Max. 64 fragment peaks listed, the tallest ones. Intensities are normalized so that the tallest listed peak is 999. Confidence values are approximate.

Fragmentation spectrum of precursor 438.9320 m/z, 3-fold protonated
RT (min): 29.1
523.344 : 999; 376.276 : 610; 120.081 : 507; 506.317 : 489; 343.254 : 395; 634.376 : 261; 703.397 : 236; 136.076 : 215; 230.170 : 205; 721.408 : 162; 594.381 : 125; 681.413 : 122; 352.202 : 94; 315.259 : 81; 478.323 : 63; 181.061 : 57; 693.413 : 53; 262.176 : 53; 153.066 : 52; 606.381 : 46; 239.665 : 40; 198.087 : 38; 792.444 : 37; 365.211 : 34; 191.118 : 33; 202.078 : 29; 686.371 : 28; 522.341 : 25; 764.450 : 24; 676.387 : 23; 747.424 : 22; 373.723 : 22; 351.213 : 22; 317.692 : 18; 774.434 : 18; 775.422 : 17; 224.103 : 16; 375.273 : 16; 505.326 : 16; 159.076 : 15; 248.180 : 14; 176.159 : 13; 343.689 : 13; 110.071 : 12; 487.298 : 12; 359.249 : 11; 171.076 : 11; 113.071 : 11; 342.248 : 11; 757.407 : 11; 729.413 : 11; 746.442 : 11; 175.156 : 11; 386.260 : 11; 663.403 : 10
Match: (+229.16)-LYQSAFK(+229.16)
Conf.: confident
Modifications: a TMT 6/10/11-plex tag on the N-terminus and a TMT 6/10/11-plex tag on K7 | Calculated mass: 1313.7749 Da | Bond coverage: 6 of 6 | From protein: C-type cytochrome (EU348_13255, A0A411DP69) | Observed mass: 1313.774 Da
Labelled peaks:
120.081 → F immonium
136.076 → Y immonium
159.076 → internal SA
230.170 → whole tag
262.176 → y2++
315.259 → a1+
343.254 → b1+
359.249 → y1-NH3+
376.276 → y1+
478.323 → a2+
506.317 → b2+
523.344 → y2+
594.381 → y3+
606.381 → a3+
634.376 → b3+
663.403 → y4-H2O+
681.413 → y4+
693.413 → a4+
703.397 → b4-H2O+
721.408 → b4+
764.450 → a5+
774.434 → b5-H2O+
775.422 → b5-NH3+
792.444 → b5+

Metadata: The origin of the sample is Chryseobacterium sp. P567. Sample conditions: strain: WX1; material: cells; time: 24 h; medium: doxycycline degradation medium. Protease: trypsin. Which instrument and fragmentation? Orbitrap Exploris 480 and HCD.